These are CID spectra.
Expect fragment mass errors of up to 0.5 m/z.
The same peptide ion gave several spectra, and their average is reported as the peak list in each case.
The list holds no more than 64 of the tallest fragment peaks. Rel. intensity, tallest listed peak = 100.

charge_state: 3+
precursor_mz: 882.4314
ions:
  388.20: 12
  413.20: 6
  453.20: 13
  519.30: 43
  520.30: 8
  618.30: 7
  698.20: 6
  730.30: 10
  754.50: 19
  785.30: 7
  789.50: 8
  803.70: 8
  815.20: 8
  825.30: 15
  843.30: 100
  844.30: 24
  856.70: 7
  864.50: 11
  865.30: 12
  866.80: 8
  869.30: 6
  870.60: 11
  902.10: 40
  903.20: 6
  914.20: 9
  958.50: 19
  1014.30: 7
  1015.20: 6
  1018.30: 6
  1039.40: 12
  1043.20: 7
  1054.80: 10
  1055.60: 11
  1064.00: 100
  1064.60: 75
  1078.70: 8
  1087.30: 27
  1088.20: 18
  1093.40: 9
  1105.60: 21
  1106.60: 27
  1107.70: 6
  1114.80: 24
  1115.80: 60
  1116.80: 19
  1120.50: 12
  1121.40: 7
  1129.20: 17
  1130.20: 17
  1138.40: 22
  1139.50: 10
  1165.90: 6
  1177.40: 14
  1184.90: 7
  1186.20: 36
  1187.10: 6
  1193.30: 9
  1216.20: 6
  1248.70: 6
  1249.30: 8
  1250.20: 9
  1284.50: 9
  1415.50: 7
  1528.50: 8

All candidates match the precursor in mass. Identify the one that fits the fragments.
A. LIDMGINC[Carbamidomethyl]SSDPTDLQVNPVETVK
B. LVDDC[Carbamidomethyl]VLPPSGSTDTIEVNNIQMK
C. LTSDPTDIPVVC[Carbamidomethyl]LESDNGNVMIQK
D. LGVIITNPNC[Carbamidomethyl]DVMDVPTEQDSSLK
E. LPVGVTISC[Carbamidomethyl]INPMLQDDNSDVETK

C (LTSDPTDIPVVC[Carbamidomethyl]LESDNGNVMIQK). b and y ions with a match: 2 for A, 3 for B, 17 for C, 0 for D and 2 for E.

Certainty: 99%
Peak annotations: b8 at 843.30 | b20++ at 1064.00 | y4 at 519.30 | y16++ at 902.10 | b22++ at 1186.20 | y20++ at 1114.80 | b8 isotope at 844.30 | b11 at 1138.40 | y10 at 1105.60 | y13++ at 754.50 | y17++ at 958.50 | b8-H2O at 825.30 | b10 at 1039.40 | y3 at 388.20 | b11-H2O or b21-H2O++ at 1120.50 | b7 at 730.30 | b11 isotope at 1139.50 | b23++ at 1250.20 | y7 at 789.50 | y4 isotope at 520.30 | y14++ at 803.70 | y5 at 618.30 | b19++ at 1014.30 | y9 at 1018.30 | y22++ at 1216.20